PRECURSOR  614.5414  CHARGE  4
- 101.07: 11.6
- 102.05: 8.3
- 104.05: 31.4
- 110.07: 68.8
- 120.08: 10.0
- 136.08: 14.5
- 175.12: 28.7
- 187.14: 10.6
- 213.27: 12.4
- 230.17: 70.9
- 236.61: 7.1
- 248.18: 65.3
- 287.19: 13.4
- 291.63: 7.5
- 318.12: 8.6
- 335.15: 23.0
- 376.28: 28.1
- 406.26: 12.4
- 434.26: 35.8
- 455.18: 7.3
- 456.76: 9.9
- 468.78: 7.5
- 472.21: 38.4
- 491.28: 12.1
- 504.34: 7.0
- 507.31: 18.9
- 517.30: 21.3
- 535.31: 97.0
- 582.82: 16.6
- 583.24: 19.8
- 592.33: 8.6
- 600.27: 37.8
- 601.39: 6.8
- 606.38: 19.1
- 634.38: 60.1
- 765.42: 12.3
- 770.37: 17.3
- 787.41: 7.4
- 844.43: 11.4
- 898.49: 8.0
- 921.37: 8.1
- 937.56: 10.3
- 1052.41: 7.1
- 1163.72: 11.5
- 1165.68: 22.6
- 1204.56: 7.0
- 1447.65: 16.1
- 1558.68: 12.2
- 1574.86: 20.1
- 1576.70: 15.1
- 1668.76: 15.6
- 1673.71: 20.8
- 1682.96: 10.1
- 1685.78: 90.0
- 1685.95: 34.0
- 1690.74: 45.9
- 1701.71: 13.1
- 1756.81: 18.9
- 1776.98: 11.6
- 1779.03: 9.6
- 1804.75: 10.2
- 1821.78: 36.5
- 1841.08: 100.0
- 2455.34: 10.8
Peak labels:
- imm. Q, 101.07
- imm. E, 102.05
- imm. M, 104.05
- imm. H, 110.07
- imm. F, 120.08
- imm. Y, 136.08
- y(1), 175.12
- whole tag, 230.17
- y(3)(2+), 236.61
- b(1), 287.19
- y(2)-NH3, 318.12
- y(2), 335.15
- a(2), 406.26
- b(2), 434.26
- y(3)-NH3, 455.18
- y(3), 472.21
- a(3), 507.31
- b(3)-H2O, 517.30
- b(3), 535.31
- y(4)-NH3, 583.24
- y(4), 600.27
- a(4), 606.38
- b(4), 634.38
- b(5), 765.42
- y(6), 770.37
- y(9), 1204.56
- y(11), 1447.65
- y(12)-H2O, 1558.68
- y(12), 1576.70
- b(12)-NH3, 1668.76
- y(13)-NH3, 1673.71
- b(12), 1685.78
- y(13), 1690.74
- b(13), 1756.81
- y(14)-NH3, 1804.75
- y(14), 1821.78
Best hit: (+229.16)-GFTVMNENERYDAVQHC(+57.02)R [near certain, 99%]
PTMs: a TMT 6/10/11-plex tag on the N-terminus and carbamidomethylation on C17 | Calculated monoisotopic mass: 2454.1372 Da | Precursor mass error: -0.3 ppm | Explained intensity: 67% | Backbone bonds with an ion: 14 of 17 | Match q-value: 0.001 | Protein match: Choline-phosphate cytidylyltransferase A (PCYT1A, P49585) | Taxon: Homo sapiens | Neutral mass: 2454.136 Da

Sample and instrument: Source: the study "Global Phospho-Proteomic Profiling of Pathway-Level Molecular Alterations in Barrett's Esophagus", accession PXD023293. The sample originates from Homo sapiens. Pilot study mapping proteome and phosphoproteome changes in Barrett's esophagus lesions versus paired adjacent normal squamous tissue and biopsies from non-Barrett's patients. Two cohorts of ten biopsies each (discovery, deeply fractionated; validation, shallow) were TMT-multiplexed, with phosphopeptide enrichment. Sample conditions: material: esophageal biopsy; multiplexed: Barrett's esophagus, paired adjacent normal and non-Barrett's control biopsies. Peptides were produced with trypsin as the protease. MS used: Q Exactive HF-X. Fragment peaks have been charge-reduced to 1+ wherever their charge could be determined.